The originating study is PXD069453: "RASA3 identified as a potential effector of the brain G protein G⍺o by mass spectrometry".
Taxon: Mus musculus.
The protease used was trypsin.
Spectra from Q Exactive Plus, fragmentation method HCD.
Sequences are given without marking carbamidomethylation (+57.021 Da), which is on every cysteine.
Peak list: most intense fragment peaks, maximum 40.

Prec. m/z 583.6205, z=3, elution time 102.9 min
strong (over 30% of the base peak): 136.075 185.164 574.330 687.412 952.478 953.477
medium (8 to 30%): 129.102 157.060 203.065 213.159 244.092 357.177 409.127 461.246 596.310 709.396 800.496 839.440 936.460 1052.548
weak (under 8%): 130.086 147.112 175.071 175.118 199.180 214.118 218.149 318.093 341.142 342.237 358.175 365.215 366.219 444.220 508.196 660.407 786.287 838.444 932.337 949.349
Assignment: SDDPDQQYLILNTAR
Confidence: 0.99
Modifications: none
Molecular formula: C74H117N21O28
Precursor mass error: +1.1 ppm
Share of listed intensity explained: 34%
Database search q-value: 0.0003
Protein: Vacuolar protein sorting-associated protein 35 (Vps35, Q9EQH3)
Organism: Mus musculus
Precursor neutral mass: 1747.840 Da
Peak assignments:
136.075  Y immonium
175.071  a2
175.118  y1
203.065  b2
318.093  b3
341.142  internal-PDQ
444.220  y4-17
461.246  y4
574.330  y5
687.412  y6
786.287  b7
800.496  y7
949.349  b8